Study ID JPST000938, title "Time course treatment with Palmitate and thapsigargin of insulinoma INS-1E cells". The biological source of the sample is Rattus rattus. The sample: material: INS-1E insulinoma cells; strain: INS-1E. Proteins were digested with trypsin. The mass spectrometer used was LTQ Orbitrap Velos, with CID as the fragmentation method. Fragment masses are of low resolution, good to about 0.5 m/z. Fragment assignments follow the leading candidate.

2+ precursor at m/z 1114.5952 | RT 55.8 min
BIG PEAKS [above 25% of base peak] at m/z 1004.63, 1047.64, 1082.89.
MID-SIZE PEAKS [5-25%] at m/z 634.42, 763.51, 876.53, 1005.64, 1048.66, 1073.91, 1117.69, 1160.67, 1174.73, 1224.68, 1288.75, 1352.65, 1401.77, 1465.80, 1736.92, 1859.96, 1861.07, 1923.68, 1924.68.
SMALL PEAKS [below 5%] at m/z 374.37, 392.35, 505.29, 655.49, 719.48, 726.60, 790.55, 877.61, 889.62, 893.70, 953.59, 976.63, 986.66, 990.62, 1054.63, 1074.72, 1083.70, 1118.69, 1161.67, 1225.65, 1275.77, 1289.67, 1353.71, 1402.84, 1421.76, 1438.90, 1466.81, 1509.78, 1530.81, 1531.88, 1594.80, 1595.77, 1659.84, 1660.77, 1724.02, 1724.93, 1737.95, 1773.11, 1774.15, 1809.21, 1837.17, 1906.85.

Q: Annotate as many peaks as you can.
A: 719.48 is y6 | 790.55 is y7 +A | 953.59 is y8 +Y | 1054.63 is y9 +T | 1224.68 is y11 +IG | 1352.65 is y12 +Q | 1465.80 is y13 +L | 1594.80 is y14 +E | 1724.02 is y15 +E | 392.35 is b1 +(+304.21)-S | 505.29 is b2 +L | 634.42 is b3 +E | 763.51 is b4 +E | 876.53 is b5 +L | 1004.63 is b6 +Q | 1117.69 is b7 +I | 1174.73 is b8 +G | 1275.77 is b9 +T | 1438.90 is b10 +Y | 1509.78 is b11 +A | 1736.92 is b13 +NI | 986.66 is b6-H2O | 1421.76 is b10-NH3 | 976.63 is a6 | 877.61 is b5 iso1 | 1005.64 is b6 iso1 | 1118.69 is b7 iso1 | 1225.65 is y11 iso1 | 1353.71 is y12 iso1 | 1466.81 is y13 iso1 | 1595.77 is y14 iso1 | 1724.93 is y15 iso1 | 1737.95 is b13 iso1

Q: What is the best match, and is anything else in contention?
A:
  (+304.21)-SLEELQIGTYANIAM(+15.99)VR, probability 0.99

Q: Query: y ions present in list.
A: y6, y7, y8, y9, y11, y12, y13, y14 and y15.

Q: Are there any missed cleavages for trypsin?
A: There are none.